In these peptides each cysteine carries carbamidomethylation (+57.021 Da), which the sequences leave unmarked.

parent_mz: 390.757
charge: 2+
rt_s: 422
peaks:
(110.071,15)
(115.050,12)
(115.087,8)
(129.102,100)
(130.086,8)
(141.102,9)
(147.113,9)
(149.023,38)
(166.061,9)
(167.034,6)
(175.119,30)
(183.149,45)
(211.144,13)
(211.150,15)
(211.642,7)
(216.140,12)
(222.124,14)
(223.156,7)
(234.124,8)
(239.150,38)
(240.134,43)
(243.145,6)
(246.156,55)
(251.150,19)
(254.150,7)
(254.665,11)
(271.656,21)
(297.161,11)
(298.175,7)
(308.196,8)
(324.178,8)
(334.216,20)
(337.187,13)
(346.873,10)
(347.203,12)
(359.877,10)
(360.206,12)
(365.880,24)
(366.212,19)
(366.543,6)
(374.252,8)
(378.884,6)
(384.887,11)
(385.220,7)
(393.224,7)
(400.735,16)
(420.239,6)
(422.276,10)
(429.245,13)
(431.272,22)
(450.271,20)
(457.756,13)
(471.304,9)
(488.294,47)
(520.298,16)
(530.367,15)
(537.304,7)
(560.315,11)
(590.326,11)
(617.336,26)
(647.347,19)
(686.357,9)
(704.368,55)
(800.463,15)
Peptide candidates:
  LHAALKK (probable)
Elemental formula: C36H65N11O8
Calculated mass: 779.5018 Da
Intensity explained: 22%
Protein: Nascent polypeptide-associated complex subunit beta (A0A0F7SP57)
Protein positions: 40-46
Precursor neutral mass: 779.499 Da
Stretches of unproven order: L5-K6
Annotation: 110.07: Imm-H; 129.10: y1-18; 130.09: y1-17; 147.11: y1; 223.16: a2; 251.15: b2; 334.22: y6(2+); 393.22: b4; 488.29: b5-18; 530.37: y5

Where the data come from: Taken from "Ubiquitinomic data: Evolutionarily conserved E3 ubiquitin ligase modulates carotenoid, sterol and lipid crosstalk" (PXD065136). Sample origin: Phaffia rhodozyma. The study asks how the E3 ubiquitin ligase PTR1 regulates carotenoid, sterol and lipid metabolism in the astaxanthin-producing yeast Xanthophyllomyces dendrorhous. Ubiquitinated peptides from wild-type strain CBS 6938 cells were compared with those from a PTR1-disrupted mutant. The digesting enzyme was trypsin. Tandem mass spectra were obtained on Q Exactive HF-X by means of HCD fragmentation.